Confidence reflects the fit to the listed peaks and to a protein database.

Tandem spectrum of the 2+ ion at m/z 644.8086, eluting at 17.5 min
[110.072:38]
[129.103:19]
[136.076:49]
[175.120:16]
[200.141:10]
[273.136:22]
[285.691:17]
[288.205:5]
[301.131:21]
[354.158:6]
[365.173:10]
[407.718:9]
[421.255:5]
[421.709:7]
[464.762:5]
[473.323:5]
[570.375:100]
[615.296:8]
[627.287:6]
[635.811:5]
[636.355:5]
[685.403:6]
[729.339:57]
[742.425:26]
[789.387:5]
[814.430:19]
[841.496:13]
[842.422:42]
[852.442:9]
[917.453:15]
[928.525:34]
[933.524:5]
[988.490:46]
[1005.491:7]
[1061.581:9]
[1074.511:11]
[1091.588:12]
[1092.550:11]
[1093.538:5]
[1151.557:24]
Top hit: HYAGAWEEAVR (high, 99%)
Mods: none
Chemical formula: C58H81N17O17
Cleavages seen: 5 of 10
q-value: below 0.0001
Protein's organism: Acididesulfobacillus acetoxydans
Precursor neutral mass: 1287.603 Da
Order taken from the database: G4-A5, W6-V10
Assignments: {"175.12": "y1", "789.39": "y6", "917.45": "y8", "988.49": "y9", "1151.56": "y10", "301.13": "b2", "842.42": "y7-H2O", "421.71": "y7-H2O 2+", "354.16": "b3-H2O", "273.14": "a2", "635.81": "prec-H2O 2+", "110.07": "imm H", "136.08": "imm Y"}
Another precursor seems to contribute: MRPTENIYSVGDPGKIR (3+), giving y2 288.21, y4 473.32, y5 570.38, b5 615.30, y6 685.40, b6 729.34, y7 742.43, y8 841.50, y9 928.53, b8 1005.49, y10 1091.59

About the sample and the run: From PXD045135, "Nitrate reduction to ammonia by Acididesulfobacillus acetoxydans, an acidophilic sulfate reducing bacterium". The biological source of the sample is Acididesulfobacillus acetoxydans. Sample details: strain: DSM 29876; material: cells; medium: anoxic basal medium with glycerol and yeast extract; time: mid-exponential phase; treatment: nitrate as electron acceptor (20 mM nitrate). Enzymatic digestion was performed using trypsin. Data were collected with HCD fragmentation on Orbitrap Exploris 480.